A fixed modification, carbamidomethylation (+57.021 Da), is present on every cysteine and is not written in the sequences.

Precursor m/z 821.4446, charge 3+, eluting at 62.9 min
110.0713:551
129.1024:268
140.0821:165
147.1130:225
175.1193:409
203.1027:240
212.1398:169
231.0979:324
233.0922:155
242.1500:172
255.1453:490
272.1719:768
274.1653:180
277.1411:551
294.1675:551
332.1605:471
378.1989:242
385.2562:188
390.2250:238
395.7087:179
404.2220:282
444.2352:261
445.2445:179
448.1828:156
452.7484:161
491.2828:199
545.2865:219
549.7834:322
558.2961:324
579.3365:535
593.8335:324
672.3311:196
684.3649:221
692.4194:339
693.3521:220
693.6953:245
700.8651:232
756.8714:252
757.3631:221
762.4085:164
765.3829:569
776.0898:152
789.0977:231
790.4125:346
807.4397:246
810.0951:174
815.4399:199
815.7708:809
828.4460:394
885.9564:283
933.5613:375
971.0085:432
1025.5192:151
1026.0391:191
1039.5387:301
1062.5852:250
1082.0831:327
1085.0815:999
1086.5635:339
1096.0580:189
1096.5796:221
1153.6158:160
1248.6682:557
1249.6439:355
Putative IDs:
- HRPRPYPPNVGEEIQIGHIPR (99%)
Modifications: none
Bond coverage: 14 of 20
Protein match: Fibronectin (FN1, P02751)
Position in protein: 2162-2182
Observed mass: 2461.312 Da
Order taken from the database: H1-R2, P3-R4, P5-Y6, P8-N9, G11-E12, I14-Q15
Peaks accounted for:
110.0713:551 (immonium H)
129.1024:268 (?)
140.0821:165 (?)
147.1130:225 (?)
175.1193:409 (y1)
203.1027:240 (?)
212.1398:169 (?)
231.0979:324 (?)
233.0922:155 (?)
242.1500:172 (internal IQ)
255.1453:490 (y2-NH3)
272.1719:768 (y2)
274.1653:180 (b4^2+)
277.1411:551 (b2-NH3)
294.1675:551 (b2)
332.1605:471 (?)
378.1989:242 (?)
385.2562:188 (y3)
390.2250:238 (?)
395.7087:179 (b6-NH3^2+)
404.2220:282 (b6^2+)
444.2352:261 (b7-NH3^2+)
445.2445:179 (?)
448.1828:156 (?)
452.7484:161 (b7^2+)
491.2828:199 (?)
545.2865:219 (?)
549.7834:322 (b9-NH3^2+)
558.2961:324 (b9^2+)
579.3365:535 (y5)
593.8335:324 (?)
672.3311:196 (?)
684.3649:221 (?)
692.4194:339 (y6)
693.3521:220 (?)
693.6953:245 (?)
700.8651:232 (b12^2+)
756.8714:252 (b13-NH3^2+)
757.3631:221 (?)
762.4085:164 (?)
765.3829:569 (b13^2+)
776.0898:152 (?)
789.0977:231 (?)
790.4125:346 (b6-NH3)
807.4397:246 (b6)
810.0951:174 (?)
815.4399:199 (parent-H2O^3+)
815.7708:809 (parent-NH3^3+)
828.4460:394 (y15^2+)
885.9564:283 (b15^2+)
933.5613:375 (y8)
971.0085:432 (b17^2+)
1025.5192:151 (?)
1026.0391:191 (?)
1039.5387:301 (b18^2+)
1062.5852:250 (?)
1082.0831:327 (?)
1085.0815:999 (y19^2+)
1086.5635:339 (?)
1096.0580:189 (?)
1096.5796:221 (?)
1153.6158:160 (?)
1248.6682:557 (y11)
1249.6439:355 (?)

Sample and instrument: Biological source: Homo sapiens. Conditions of this sample: clinical group: histologically normal; time: fetal; material: placenta; extract: basic reversed-phase peptide fractionation; method: basic reversed-phase fractionation, LTQ Orbitrap Elite; fraction: 19. The peptides result from digestion with trypsin. The data were collected using HCD fragmentation.